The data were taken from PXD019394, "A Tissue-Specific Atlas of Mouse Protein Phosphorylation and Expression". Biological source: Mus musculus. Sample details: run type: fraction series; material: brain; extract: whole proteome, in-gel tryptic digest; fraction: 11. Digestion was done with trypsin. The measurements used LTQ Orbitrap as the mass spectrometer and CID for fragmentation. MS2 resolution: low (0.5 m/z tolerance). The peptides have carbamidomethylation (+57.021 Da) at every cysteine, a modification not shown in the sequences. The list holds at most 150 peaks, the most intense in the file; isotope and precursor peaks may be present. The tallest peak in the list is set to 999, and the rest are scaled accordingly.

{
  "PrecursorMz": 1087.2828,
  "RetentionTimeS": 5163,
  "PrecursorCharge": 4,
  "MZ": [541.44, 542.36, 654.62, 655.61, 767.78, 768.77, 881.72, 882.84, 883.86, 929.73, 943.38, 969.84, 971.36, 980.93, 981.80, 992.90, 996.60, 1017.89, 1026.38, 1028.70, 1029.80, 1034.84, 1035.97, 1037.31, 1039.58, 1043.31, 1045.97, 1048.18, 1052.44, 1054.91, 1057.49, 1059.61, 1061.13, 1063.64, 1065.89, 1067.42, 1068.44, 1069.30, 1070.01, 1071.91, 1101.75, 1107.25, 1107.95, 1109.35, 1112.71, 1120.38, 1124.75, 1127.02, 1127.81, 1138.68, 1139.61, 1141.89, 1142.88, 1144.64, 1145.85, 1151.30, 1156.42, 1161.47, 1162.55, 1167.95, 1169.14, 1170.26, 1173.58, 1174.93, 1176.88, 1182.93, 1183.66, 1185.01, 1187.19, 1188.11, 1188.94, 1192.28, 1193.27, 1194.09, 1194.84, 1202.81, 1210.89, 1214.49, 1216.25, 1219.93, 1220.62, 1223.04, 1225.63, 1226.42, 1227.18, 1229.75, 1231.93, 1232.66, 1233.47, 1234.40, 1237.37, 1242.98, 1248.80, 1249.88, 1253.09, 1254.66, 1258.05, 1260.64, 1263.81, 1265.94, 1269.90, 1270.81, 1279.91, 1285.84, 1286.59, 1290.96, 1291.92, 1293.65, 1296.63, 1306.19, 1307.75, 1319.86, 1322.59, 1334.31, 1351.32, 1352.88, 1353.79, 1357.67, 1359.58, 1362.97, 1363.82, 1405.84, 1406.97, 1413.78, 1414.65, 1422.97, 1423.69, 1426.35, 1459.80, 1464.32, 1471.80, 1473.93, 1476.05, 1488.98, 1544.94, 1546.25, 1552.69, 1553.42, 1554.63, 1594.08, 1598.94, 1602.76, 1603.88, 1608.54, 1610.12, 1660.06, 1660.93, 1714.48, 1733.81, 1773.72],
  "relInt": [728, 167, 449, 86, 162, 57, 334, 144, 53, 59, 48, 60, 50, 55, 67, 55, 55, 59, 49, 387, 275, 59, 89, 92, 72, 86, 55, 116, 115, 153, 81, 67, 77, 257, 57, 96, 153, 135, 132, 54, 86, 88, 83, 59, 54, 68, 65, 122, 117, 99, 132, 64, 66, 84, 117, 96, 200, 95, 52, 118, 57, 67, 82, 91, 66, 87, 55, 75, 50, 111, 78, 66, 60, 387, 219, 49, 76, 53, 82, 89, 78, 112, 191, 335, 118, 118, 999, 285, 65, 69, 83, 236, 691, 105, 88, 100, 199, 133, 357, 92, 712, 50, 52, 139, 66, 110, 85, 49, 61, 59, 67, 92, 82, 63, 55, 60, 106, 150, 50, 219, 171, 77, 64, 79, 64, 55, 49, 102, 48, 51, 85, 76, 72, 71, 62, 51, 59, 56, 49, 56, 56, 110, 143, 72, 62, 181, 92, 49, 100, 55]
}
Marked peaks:
541.44	y5
654.62	y6 +I
767.78	y7 +L
881.72	y8 +N
1028.70	y9 +F
1141.89	y10 +L
1242.98	y11 +T
1319.86	y24^2+
1229.75	y32^3+
1362.97	y36^3+
1248.80	b22^2+
1413.78	b25^2+ +ENS
1660.06	b29^2+
1107.25	b29^3+
1194.09	b31^3+ +FN
1194.84	b10-H2O
1127.02	y20^2+ or b20^2+
1231.93	b32^3+ or y22-H2O^2+
542.36	y5 isotope
655.61	y6 isotope
768.77	y7 isotope
882.84	y8 isotope
1029.80	y9 isotope
Best hit: LFSQQGYFLQM(+15.99)HPDGTIDGTKDENSDYTLFNLIPVGLR 90%
Chemical formula: C195H293N49O62S
Calculated mass: 4345.1001 Da
Precursor mass error: +0.4 ppm
Bond coverage: 12 of 37
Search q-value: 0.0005
Source protein: Fibroblast growth factor 12 (Fgf12, P61329)
Protein positions: 77-114
Neutral mass: 4345.102 Da
Order not fixed by the main ion series: L1-F2, S3-G6, Y7-D14, G15-D22, E23-S25, D26-Y27, P34-R38